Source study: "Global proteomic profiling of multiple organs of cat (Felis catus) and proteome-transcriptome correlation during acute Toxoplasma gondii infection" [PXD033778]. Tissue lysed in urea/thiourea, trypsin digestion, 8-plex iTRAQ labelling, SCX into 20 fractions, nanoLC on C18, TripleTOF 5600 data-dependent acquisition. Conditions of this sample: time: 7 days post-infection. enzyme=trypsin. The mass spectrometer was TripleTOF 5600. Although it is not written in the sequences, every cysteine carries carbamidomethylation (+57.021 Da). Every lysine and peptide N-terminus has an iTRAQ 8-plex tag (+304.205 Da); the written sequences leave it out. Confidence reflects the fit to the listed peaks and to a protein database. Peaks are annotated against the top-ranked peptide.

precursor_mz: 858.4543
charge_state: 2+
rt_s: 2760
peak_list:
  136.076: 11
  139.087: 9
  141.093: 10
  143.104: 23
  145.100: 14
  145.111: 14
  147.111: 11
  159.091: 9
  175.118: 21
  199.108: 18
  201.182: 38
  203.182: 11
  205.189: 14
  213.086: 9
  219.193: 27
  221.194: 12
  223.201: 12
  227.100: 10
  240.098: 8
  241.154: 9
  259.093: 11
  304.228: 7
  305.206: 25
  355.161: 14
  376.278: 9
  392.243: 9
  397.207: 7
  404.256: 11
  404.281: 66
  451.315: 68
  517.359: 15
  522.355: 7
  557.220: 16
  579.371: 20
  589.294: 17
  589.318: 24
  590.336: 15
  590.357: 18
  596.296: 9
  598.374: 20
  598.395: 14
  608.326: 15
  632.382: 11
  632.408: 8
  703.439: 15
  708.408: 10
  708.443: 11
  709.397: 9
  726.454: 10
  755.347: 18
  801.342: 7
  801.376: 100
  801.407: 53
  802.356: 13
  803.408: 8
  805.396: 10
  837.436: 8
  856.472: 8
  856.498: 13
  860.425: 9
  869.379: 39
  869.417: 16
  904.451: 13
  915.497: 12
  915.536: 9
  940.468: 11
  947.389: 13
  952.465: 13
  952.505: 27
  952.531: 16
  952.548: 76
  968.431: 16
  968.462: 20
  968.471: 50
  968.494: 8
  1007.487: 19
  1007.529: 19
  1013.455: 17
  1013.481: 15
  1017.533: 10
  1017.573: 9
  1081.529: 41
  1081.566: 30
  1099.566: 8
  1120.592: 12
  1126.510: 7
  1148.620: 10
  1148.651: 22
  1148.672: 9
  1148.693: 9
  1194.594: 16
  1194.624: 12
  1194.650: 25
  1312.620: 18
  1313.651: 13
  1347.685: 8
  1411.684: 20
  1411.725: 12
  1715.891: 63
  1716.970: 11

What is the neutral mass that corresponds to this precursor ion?
With 1.00728 as the proton mass, (m/z − 1.00728) × 2 = 1714.894 Da.

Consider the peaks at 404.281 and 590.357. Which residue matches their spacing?
Here the gap is 186.076, a match for tryptophan (W) with its residue mass of 186.079.

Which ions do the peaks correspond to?
y(1): 175.118
y(4): 589.318
y(6): 801.376
y(8): 1013.481
y(10): 1312.620
b(1): 404.281
b(2): 590.357
b(3): 703.439
b(5): 915.536
p: 1715.891
W immonium: 159.091

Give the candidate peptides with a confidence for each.
VWIPDPDEVWR, probability 98%

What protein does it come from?
Myosin VB (A0ABI7YAT4), residues 13 to 23 (not unique: other genes encoding it, 6).

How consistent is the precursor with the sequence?
Calculation gives m/z 858.4566, hence an error of -2.6 ppm.